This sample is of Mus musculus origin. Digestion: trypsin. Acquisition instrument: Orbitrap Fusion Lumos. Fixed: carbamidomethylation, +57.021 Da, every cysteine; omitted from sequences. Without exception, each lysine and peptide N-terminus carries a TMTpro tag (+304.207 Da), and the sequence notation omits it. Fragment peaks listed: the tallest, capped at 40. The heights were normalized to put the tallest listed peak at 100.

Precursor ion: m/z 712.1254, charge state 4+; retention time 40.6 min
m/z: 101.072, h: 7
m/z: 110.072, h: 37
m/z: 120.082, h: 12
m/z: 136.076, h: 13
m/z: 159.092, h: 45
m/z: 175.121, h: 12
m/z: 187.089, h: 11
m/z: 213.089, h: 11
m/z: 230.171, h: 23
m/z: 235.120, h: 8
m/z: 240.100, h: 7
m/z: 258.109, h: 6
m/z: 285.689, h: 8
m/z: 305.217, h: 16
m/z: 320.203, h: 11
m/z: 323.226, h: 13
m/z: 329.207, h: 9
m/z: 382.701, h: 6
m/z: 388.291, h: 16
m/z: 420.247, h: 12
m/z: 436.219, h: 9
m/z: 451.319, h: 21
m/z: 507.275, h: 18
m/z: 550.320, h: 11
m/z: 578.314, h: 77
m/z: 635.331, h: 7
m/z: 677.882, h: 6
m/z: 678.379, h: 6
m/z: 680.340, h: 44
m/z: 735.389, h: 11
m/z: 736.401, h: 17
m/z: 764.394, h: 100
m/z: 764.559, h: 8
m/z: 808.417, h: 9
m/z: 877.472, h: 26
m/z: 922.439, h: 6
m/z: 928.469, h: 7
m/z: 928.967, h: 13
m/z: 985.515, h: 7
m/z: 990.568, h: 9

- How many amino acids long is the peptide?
  19 residues in total.

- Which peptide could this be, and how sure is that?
  1) DSAWILEQEDKNQPFSSSR (99%)

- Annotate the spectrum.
  175.121 = y1 | 436.219 = y4 | 680.340 = y6 | 922.439 = y8 | 677.882 = y9^2 | 735.389 = y10^2 | 928.469 = y13^2 | 420.247 = b1 | 507.275 = b2 | 578.314 = b3 | 764.394 = b4 | 877.472 = b5 | 990.568 = b6 | 550.320 = a3 | 736.401 = a4 | 240.100 = EQ-H2O internal | 258.109 = EQ internal | 101.072 = imm Q | 120.082 = imm F | 159.092 = imm W | 305.217 = cleaved tag | 678.379 = y9^2 iso1 | 928.967 = y13^2 iso1

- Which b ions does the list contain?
  b1, b2, b3, b4, b5 and b6.

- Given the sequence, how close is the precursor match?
  The calculated value is m/z 712.1208, and the resulting error is +6.5 ppm.

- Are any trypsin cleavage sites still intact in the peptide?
  The peptide has 1, after K11.

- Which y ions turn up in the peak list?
  y1, y4, y6, y8, y9, y10 and y13.